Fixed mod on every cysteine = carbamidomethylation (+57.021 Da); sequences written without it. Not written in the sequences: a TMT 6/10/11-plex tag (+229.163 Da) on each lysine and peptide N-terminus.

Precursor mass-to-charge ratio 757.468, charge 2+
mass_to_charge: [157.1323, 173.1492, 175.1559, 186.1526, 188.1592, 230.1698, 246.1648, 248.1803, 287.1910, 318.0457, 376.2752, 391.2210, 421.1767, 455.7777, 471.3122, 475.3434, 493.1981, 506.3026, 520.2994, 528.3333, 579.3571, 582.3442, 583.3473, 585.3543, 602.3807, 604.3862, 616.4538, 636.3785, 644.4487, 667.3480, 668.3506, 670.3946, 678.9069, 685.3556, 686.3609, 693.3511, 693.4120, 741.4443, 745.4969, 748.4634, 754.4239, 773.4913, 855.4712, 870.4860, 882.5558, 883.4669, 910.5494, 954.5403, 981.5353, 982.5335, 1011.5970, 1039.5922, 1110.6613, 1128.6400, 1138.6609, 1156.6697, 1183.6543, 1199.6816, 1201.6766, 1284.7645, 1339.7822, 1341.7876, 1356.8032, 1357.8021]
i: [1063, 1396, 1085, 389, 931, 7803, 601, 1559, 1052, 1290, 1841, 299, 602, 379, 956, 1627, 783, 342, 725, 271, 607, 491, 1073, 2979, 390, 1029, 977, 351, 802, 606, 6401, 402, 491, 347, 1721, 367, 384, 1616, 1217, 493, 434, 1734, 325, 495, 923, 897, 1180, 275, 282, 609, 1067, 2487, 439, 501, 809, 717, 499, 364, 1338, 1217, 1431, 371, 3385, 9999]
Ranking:
1. GKEHEVK	high, 99%
Chemical formula: C59[13C]12H119N14[15N]3O18
From protein: Laminin subunit gamma-1 (Lamc1, P02468)
Residues: 1314-1320
Taxon: Mus musculus
Order not fixed by the main ion series: none
Fragment ions:
- 230.1698: cleaved tag
- 287.1910: b1
- 376.2752: y1
- 455.7777: b4++
- 475.3434: y2
- 520.2994: b5++
- 604.3862: y3
- 616.4538: a2
- 644.4487: b2
- 741.4443: y4
- 745.4969: a3
- 748.4634: precursor-H2O++
- 773.4913: b3
- 870.4860: y5
- 882.5558: a4
- 910.5494: b4
- 1011.5970: a5
- 1039.5922: b5
- 1110.6613: a6
- 1138.6609: b6

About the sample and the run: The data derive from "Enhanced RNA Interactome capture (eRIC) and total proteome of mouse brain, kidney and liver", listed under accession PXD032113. The biological source of the sample is Mus musculus. Sample details: strain: C57BL/6J; genotype: wild type. The digesting enzyme was trypsin. The data come from Orbitrap Fusion Lumos.